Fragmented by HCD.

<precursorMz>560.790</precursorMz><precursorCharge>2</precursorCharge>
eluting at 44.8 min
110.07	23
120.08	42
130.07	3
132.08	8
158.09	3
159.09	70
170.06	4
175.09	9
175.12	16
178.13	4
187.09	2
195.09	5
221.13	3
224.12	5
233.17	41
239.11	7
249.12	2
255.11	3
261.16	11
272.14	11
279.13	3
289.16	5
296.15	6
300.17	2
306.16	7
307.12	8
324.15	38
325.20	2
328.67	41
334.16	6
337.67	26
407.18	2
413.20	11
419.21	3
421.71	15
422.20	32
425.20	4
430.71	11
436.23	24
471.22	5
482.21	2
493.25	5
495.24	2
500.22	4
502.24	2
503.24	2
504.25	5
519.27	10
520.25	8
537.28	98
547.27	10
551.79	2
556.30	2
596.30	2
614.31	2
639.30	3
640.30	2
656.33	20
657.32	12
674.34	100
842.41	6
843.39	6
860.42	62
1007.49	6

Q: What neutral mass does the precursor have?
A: 1119.565 Da; that is (m/z − 1.00728) times 2.

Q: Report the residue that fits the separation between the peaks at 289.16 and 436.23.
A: Between the peaks lies a gap of 147.07, matching phenylalanine (F), for which the residue mass is 147.07.

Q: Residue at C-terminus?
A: R (arginine).

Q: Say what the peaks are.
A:
- 175.12: y(1)
- 289.16: y(2)
- 436.23: y(3)
- 537.28: y(4)
- 674.34: y(5)
- 337.67: y(5)^2
- 860.42: y(6)
- 430.71: y(6)^2
- 1007.49: y(7)
- 504.25: y(7)^2
- 261.16: b(2)
- 158.09: y(1)-17
- 272.14: y(2)-17
- 419.21: y(3)-17
- 519.27: y(4)-18
- 520.25: y(4)-17
- 656.33: y(5)-18
- 657.32: y(5)-17
- 328.67: y(5)-18^2
- 842.41: y(6)-18
- 843.39: y(6)-17
- 421.71: y(6)-18^2
- 422.20: y(6)-17^2
- 495.24: y(7)-18^2
- 233.17: a(2)
- 551.79: precursor-18^2
- 221.13: TF-28 internal
- 239.11: HT internal
- 249.12: TF internal
- 296.15: WH-28 internal
- 306.16: FW-28 internal
- 324.15: WH internal
- 334.16: FW internal
- 407.18: WHT-18 internal
- 425.20: WHT internal
- 471.22: FWH internal
- 500.22: HTFN internal
- 110.07: immonium H
- 120.08: immonium F
- 159.09: immonium W

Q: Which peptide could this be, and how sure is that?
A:
1) LFWHTFNR (0.99)

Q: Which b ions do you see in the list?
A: b2.

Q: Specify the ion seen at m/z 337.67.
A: m/z 337.67: y(5)^2, the last 5 residues (HTFNR), charge 2+.

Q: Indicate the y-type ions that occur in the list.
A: y1, y2, y3, y4, y5, y6 and y7.

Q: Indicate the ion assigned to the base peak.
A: The ion y(5) gives the peak at m/z 674.34; it corresponds to the last 5 residues (HTFNR), charge 1+.